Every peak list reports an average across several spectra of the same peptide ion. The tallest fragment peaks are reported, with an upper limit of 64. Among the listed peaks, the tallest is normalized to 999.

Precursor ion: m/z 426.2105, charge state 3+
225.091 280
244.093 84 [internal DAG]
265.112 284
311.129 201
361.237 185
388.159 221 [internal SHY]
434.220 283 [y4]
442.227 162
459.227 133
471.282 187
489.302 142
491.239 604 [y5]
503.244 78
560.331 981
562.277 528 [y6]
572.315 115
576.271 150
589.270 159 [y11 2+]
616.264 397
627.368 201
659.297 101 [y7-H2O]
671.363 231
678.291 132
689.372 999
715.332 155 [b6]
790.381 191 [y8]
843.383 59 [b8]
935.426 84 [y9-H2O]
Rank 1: VSHYLDAGSEAK (90%)
Mods: none | Explained intensity: 34% | Cleavages seen: 5 of 11 | Order not shown by the fragments: S2-Y4, L5-D6, S9-K12

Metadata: Species: Zea mays. Fragmentation type: CID.